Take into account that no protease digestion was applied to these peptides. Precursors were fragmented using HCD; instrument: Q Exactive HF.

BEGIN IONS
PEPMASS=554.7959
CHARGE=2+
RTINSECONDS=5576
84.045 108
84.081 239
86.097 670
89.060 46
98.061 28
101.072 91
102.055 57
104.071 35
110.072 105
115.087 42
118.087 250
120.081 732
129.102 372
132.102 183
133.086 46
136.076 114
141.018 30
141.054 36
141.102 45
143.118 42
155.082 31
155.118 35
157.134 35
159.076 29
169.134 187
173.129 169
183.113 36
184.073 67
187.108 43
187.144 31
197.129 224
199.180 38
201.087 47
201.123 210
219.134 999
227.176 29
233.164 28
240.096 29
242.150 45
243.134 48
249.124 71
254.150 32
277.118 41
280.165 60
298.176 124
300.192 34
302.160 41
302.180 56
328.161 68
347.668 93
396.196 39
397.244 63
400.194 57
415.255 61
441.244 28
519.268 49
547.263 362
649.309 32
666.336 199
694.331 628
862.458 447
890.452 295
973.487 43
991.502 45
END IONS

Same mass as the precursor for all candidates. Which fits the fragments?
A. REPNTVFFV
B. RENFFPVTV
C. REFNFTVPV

Answer: B
Match counts for b and y ions: 3 for A, 10 for B and 6 for C.

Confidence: almost certain
Assigned peaks:
- y2, 219.134
- immonium F, 120.081
- b5, 694.331
- a7, 862.458
- b4, 547.263
- b7, 890.452
- y1, 118.087
- internal PV, 197.129
- y2-H2O, 201.123
- a5, 666.336
- internal PV-CO, 169.134
- internal PVT, 298.176
- immonium E-H2O, 84.045
- b5++, 347.668
- y4-H2O, 397.244
- y4, 415.255
- internal PVT-H2O, 280.165
- immonium E, 102.055
- b3, 400.194
- a4, 519.268
- b8, 991.502
- b8-H2O, 973.487
- b6++, 396.196
- y3-H2O, 300.192